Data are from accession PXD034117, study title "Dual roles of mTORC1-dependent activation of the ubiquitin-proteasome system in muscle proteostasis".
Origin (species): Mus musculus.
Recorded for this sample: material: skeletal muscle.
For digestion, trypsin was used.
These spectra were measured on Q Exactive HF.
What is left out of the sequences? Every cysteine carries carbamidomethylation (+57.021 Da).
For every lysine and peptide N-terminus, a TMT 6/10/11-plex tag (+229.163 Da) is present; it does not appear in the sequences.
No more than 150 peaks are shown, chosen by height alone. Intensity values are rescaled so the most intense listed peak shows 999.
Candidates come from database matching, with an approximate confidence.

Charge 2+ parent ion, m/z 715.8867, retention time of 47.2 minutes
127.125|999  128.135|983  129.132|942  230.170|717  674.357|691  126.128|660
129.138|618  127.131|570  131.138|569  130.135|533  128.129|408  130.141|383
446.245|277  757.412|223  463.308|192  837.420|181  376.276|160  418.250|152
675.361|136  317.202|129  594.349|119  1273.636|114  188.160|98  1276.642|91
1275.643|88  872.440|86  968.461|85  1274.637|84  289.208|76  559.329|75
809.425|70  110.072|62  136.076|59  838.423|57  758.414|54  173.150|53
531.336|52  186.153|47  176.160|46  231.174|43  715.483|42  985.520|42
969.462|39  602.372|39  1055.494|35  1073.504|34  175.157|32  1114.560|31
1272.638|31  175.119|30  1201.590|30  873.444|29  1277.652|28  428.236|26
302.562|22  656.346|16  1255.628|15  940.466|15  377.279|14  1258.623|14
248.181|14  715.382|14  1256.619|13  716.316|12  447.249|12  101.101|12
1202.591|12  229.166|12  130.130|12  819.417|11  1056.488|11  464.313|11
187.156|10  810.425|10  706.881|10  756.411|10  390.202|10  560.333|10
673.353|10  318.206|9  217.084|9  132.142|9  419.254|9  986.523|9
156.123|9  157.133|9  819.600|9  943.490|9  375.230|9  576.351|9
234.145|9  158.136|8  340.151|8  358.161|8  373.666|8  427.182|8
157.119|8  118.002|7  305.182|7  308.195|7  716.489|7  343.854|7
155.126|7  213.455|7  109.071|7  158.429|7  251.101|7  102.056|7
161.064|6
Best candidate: SELDYMSK (0.99)
Chemical formula: C57[13C]8H105N11[15N]2O20S
Monoisotopic mass: 1429.7529 Da
Precursor mass error: +4.2 ppm
Matched intensity: 89%
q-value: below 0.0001
Protein match: Titin (Ttn, A2ASS6)
Protein positions: 34009-34016
Residues the ladder does not order: none
Interpreted peaks: 376.276 -> y1, 463.308 -> y2, 594.349 -> y3, 757.412 -> y4, 872.440 -> y5, 985.520 -> y6, 1114.560 -> y7, 317.202 -> b1, 446.245 -> b2, 559.329 -> b3, 674.357 -> b4, 837.420 -> b5, 968.461 -> b6, 1055.494 -> b7, 428.236 -> b2-H2O, 656.346 -> b4-H2O, 289.208 -> a1, 418.250 -> a2, 531.336 -> a3, 809.425 -> a5, 940.466 -> a6, 706.881 -> precursor-H2O^2, 340.151 -> internal-ELD-H2O, 358.161 -> internal-ELD, 102.056 -> immonium E, 136.076 -> immonium Y, 230.170 -> whole tag, 126.128 -> reporter, 127.125 -> reporter, 127.131 -> reporter, 128.129 -> reporter, 128.135 -> reporter, 129.132 -> reporter, 129.138 -> reporter, 130.130 -> reporter, 130.135 -> reporter, 130.141 -> reporter, 131.138 -> reporter, 132.142 -> reporter iso1, 231.174 -> whole tag iso1, 318.206 -> b1 iso1, 377.279 -> y1 iso1, 419.254 -> a2 iso1, 447.249 -> b2 iso1, 464.313 -> y2 iso1, 560.333 -> b3 iso1, 675.361 -> b4 iso1, 758.414 -> y4 iso1, 810.425 -> a5 iso1, 838.423 -> b5 iso1, 873.444 -> y5 iso1, 969.462 -> b6 iso1, 986.523 -> y6 iso1, 1056.488 -> b7 iso1